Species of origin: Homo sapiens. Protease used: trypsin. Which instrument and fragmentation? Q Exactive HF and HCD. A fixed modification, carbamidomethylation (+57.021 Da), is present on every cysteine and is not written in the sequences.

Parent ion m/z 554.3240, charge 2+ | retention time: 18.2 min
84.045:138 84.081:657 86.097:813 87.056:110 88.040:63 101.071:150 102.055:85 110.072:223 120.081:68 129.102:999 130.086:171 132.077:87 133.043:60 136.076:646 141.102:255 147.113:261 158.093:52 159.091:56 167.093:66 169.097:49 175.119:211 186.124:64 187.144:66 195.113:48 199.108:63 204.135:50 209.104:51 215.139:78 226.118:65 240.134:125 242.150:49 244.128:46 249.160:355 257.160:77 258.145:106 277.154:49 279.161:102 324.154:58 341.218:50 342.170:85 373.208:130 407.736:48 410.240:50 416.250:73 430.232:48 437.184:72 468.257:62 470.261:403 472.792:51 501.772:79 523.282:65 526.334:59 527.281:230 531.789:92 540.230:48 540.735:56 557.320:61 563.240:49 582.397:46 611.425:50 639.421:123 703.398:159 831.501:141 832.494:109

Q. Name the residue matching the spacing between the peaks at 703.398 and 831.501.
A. The peaks are 128.103 apart, matching lysine (K) with residue mass 128.095.

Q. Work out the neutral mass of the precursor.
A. From (m/z − 1.00728) × 2 we get 1106.633 Da.

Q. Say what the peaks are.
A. 129.102 [y1-H2O], 86.097 [immonium L/I], 84.081 [immonium K-NH3], 136.076 [immonium Y], 249.160 [a2], 147.113 [y1], 130.086 [y1-NH3], 703.398 [y6], 101.071 [immonium Q], 831.501 [y7], 84.045 [immonium Q-NH3], 258.145 [y2-NH3], 257.160 [y2-H2O], 416.250 [y7++], 88.040 [immonium D], 472.792 [y8++], 277.154 [b2], 407.736 [y7-NH3++]

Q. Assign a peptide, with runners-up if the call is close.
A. YLKDVTLQK - very high

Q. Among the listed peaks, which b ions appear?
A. b2.

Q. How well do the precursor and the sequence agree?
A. The deviation from the calculated m/z of 554.3241 is -0.1 ppm.

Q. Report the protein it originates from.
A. Large ribosomal subunit protein uL22 (RPL17, P18621), residues 47 to 55.